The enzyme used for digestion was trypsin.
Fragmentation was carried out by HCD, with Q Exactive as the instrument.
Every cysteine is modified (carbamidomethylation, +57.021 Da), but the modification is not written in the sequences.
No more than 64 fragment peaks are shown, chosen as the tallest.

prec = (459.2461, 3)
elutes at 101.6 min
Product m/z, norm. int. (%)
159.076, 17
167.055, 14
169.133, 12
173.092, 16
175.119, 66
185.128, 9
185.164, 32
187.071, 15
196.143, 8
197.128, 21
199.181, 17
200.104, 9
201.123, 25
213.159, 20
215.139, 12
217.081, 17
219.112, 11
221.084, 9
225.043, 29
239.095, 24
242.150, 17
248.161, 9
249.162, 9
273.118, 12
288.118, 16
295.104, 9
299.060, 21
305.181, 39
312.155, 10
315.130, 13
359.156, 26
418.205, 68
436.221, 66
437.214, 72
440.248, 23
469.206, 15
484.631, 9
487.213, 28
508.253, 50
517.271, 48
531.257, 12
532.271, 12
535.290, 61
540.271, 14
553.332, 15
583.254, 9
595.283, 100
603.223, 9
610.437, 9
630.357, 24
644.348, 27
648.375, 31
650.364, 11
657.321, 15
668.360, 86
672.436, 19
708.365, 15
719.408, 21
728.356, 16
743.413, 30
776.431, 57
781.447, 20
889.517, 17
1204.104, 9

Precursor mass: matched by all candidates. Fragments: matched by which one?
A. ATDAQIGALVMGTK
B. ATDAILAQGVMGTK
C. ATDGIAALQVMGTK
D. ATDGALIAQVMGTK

A; ATDAQIGALVMGTK. How many b and y ions does each candidate match? 14 for A, 7 for B, 7 for C and 6 for D.

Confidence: confident
Ions assigned: 248.161 [y2], 305.181 [y3], 436.221 [y4], 535.290 [y5], 648.375 [y6], 719.408 [y7], 776.431 [y8], 889.517 [y9], 173.092 [b2], 288.118 [b3], 359.156 [b4], 487.213 [b5], 657.321 [b7], 728.356 [b8], 630.357 [y6-H2O], 469.206 [b5-H2O], 242.150 [internal IGA], 315.130 [internal DAQ]
Further peaks fit a co-eluting peptide: KPVDLDLSAFDR (3+, m/z 459.25): 175.119 [y1], 437.214 [y3], 440.248 [b4], 508.253 [y4], 553.332 [b5], 595.283 [y5], 668.360 [b6], 708.365 [y6], 781.447 [b7]